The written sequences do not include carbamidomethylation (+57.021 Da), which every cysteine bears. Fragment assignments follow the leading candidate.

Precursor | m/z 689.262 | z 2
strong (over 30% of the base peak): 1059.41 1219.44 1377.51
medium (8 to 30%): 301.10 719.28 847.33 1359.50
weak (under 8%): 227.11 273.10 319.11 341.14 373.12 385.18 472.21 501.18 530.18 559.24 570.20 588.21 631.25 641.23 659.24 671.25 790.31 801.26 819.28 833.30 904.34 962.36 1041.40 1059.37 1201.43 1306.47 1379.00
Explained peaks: [(227.11, "y2 +AH"), (385.18, "y4 +SA"), (472.21, "y5 +S"), (559.24, "y6 +S"), (719.28, "y7 +C"), (790.31, "y8 +A"), (847.33, "y9 +G"), (962.36, "y10 +D"), (1059.41, "y11 +P"), (1219.44, "y12 +C"), (1306.47, "y13 +S"), (319.11, "b3 +ASC"), (588.21, "b6 +PDG"), (659.24, "b7 +A"), (819.28, "b8 +C"), (1041.40, "y11-H2O"), (1201.43, "y12-H2O"), (301.10, "b3-H2O"), (570.20, "b6-H2O"), (641.23, "b7-H2O"), (801.26, "b8-H2O"), (631.25, "a7"), (1377.51, "p"), (341.14, "PDGA internal"), (373.12, "CPD internal"), (501.18, "PDGAC internal")]
Candidate sequences: {"ASCPDGACSSSAAH": "99%"}
Bond coverage: 11 of 13
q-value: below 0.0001
Species: Akkermansia muciniphila
Measured neutral mass: 1376.509 Da

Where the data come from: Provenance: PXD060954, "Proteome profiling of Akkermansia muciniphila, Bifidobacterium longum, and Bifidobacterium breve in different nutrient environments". The sample analysed here came from Akkermansia muciniphila ATCC BAA-835. Conditions of this sample: strain: ATCC BAA-835; treatment: monoculture; medium: BHI base medium; material: cell pellet; time: 24 h. The enzyme used for digestion was trypsin. The instrument was timsTOF Pro.